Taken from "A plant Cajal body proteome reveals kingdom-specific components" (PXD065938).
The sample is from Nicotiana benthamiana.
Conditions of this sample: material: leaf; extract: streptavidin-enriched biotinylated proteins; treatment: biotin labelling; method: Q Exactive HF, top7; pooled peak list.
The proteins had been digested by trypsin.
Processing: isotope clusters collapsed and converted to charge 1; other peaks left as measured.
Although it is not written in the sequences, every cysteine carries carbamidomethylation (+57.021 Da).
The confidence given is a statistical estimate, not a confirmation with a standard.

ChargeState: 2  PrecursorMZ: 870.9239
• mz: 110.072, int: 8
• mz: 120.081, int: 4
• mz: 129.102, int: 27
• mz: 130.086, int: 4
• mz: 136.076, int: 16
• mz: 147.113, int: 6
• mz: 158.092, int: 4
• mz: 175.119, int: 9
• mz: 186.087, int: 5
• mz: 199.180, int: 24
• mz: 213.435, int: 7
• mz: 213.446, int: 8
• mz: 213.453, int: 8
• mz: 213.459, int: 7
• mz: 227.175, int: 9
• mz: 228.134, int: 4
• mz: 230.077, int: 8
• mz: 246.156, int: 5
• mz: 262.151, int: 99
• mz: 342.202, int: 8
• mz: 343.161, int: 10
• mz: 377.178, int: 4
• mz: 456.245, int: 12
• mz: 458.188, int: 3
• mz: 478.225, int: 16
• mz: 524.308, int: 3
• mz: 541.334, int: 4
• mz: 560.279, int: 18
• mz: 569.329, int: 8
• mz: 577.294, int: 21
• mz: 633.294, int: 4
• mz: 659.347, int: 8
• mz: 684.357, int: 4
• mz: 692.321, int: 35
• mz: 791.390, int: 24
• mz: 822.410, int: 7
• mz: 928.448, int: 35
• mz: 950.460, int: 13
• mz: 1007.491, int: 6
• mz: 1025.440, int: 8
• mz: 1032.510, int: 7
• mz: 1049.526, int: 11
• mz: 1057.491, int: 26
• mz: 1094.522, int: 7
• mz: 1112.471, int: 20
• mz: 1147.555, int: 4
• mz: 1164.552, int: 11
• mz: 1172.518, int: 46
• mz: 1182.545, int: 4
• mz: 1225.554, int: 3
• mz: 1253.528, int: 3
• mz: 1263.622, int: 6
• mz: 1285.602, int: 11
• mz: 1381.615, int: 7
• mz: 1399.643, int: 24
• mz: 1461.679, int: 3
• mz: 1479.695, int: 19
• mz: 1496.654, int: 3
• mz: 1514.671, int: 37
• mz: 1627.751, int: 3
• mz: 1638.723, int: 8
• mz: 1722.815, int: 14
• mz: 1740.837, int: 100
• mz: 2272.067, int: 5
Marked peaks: imm. H at 110.072, y1-NH3 at 158.092, y1 at 175.119, a2 at 199.180, b2 at 227.175, int(NL) at 228.134, int(DN) at 230.077, y2 at 262.151, b3 at 342.202, int(IDN) at 343.161, y3 at 377.178, b4 at 456.245, int(DNLD) at 458.188, y4 at 478.225, a5 at 541.334, b5 at 569.329, y5 at 577.294, b6 at 684.357, y6 at 692.321, y7 at 791.390, y8 at 928.448, b8 at 950.460, b9 at 1049.526, y9 at 1057.491, b10 at 1164.552, y10 at 1172.518, b11 at 1263.622, y11 at 1285.602, y12 at 1399.643, b13-H2O at 1461.679, b13 at 1479.695, y13-H2O at 1496.654, y13 at 1514.671, y14 at 1627.751, precursor at 1740.837
Hits:
1. LIDNLDEHVDVTDSR - 99%
Mods: none; Formula: C72H117N21O29; Calculated mass: 1739.8326 Da; Error: +0.4 ppm; Observed mass: 1739.833 Da